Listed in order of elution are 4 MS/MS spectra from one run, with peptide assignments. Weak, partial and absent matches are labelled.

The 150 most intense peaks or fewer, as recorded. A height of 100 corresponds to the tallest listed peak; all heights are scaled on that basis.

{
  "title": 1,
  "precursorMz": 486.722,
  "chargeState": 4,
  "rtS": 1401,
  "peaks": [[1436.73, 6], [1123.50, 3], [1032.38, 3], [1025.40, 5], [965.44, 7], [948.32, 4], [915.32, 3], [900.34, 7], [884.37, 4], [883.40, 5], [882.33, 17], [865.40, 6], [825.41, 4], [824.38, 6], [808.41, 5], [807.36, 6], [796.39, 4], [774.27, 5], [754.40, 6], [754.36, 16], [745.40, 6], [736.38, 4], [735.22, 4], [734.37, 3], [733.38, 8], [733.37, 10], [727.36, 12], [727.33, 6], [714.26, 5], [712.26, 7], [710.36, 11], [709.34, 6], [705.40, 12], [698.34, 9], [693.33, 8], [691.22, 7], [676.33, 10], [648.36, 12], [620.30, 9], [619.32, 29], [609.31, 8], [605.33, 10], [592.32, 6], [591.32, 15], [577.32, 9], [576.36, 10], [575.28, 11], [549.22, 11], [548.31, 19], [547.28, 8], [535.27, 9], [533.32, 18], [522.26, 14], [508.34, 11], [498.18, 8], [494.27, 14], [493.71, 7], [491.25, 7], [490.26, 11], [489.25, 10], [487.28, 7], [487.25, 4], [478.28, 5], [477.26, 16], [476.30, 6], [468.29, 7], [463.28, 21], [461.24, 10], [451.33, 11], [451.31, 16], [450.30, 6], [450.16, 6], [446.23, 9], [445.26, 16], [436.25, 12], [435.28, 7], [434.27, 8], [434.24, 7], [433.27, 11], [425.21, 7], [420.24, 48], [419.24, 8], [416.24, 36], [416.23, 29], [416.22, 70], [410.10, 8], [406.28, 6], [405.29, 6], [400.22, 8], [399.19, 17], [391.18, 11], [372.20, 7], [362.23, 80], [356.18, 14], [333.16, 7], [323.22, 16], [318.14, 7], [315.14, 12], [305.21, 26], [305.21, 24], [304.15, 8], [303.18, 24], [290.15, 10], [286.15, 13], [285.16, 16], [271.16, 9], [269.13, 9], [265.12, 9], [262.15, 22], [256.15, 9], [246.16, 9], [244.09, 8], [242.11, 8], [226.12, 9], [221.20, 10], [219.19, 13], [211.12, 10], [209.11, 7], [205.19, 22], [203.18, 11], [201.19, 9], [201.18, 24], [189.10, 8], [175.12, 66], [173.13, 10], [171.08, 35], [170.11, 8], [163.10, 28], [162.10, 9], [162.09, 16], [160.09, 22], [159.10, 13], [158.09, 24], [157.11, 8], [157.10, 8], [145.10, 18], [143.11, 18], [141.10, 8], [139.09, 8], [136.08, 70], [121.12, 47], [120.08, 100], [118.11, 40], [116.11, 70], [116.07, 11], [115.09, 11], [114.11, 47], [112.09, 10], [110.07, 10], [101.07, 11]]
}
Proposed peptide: unknown

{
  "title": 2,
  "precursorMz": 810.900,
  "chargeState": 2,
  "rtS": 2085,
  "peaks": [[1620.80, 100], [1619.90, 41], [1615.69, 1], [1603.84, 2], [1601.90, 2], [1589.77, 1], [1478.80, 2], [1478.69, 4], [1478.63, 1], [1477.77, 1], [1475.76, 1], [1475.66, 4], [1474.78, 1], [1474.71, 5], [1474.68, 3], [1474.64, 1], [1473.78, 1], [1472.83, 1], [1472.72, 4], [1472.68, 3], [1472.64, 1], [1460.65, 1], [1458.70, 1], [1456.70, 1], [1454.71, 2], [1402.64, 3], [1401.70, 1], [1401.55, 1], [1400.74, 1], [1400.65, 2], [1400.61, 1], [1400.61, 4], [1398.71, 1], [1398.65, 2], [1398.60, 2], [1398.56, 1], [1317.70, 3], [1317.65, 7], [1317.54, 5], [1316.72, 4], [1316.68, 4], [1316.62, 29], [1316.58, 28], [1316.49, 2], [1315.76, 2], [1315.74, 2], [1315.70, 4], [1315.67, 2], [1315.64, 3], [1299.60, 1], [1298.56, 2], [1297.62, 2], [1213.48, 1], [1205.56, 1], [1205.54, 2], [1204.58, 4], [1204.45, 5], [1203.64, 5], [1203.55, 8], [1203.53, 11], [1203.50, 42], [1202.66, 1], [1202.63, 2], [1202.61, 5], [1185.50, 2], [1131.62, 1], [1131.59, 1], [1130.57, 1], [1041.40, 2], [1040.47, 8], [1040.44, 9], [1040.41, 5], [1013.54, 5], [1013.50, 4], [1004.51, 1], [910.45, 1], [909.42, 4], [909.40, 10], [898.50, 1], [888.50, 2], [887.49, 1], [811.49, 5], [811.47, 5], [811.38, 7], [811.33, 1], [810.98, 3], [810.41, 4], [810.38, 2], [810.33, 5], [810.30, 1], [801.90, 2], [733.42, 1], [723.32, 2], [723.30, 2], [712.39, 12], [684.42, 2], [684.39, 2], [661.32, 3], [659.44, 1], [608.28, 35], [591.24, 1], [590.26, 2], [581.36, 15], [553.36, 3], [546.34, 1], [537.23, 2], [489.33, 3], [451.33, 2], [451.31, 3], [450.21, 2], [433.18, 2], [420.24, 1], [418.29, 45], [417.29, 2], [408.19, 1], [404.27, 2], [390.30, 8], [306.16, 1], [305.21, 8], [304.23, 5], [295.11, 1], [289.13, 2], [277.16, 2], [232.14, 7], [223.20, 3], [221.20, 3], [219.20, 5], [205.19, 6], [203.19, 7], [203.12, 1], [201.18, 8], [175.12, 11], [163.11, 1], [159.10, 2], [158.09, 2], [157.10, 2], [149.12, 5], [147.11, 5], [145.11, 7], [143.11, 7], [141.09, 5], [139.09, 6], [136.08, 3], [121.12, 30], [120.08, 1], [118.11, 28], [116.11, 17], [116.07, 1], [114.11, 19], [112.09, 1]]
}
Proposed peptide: not identified

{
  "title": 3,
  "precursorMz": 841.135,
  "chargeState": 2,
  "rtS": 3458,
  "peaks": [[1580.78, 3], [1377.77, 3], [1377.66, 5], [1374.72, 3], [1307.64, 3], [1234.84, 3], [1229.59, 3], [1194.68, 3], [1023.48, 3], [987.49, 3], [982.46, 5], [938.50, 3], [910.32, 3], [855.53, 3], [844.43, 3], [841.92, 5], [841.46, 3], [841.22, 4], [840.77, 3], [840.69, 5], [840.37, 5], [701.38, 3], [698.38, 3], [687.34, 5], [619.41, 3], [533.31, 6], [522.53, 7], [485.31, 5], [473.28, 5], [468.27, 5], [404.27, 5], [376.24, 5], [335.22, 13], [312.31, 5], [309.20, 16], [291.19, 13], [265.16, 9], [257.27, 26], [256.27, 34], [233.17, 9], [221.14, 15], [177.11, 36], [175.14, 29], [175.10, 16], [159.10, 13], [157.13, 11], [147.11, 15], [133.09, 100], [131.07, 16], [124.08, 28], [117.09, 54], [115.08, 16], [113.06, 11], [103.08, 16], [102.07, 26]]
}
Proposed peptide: no reliable match

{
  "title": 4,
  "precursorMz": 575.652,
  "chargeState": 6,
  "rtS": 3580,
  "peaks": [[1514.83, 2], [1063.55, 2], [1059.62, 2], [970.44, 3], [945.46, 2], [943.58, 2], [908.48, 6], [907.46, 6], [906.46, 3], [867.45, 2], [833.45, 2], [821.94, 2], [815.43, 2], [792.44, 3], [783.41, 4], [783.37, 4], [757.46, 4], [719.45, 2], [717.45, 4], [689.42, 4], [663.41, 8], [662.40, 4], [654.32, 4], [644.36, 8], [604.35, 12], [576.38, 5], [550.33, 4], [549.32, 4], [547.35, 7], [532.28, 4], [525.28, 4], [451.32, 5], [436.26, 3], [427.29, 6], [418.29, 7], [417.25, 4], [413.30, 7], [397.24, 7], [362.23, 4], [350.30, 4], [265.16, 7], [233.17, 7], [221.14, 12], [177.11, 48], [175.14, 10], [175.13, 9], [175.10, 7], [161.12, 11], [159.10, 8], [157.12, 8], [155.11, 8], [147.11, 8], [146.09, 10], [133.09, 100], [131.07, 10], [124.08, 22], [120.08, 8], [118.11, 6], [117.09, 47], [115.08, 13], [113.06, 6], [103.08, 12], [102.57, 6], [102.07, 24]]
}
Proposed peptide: no confident match

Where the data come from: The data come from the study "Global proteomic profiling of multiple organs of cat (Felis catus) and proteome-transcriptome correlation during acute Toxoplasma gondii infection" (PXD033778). Sample from Felis catus. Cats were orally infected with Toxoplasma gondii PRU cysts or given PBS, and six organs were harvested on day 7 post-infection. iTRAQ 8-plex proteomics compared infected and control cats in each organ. Conditions of this sample: time: 7 days post-infection. The protein sample was treated with trypsin for digestion. Instrument | TripleTOF 5600.